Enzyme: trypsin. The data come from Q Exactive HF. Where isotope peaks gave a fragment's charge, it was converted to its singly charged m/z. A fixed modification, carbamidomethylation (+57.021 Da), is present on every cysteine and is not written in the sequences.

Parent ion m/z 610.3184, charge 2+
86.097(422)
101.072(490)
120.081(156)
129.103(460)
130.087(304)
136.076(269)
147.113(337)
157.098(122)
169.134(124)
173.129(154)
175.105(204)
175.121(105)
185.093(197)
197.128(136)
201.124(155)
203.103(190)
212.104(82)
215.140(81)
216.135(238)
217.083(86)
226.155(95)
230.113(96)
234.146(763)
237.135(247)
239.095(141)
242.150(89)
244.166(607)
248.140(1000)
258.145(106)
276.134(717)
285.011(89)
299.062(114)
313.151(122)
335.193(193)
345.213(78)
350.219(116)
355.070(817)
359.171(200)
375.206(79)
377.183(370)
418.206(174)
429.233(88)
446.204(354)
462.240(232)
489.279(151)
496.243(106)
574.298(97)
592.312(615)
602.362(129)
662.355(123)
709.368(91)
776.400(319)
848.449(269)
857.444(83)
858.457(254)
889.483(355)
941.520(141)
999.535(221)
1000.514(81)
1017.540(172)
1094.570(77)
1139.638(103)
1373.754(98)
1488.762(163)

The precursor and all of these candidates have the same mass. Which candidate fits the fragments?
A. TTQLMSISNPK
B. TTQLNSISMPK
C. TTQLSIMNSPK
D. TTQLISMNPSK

It is B, TTQLNSISMPK.

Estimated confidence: 0.99
Ions assigned: 147.11 is y1 +K | 244.17 is y2 +P | 375.21 is y3 +M | 462.24 is y4 +S | 662.36 is y6 +SI | 776.40 is y7 +N | 889.48 is y8 +L | 1017.54 is y9 +Q | 203.10 is b2 +TT | 129.10 is y1-H2O | 130.09 is y1-NH3 | 226.16 is y2-H2O | 999.54 is y9-H2O | 1000.51 is y9-NH3 | 185.09 is b2-H2O | 313.15 is b3-H2O | 175.11 is a2 | 86.10 is L/I immonium | 101.07 is Q immonium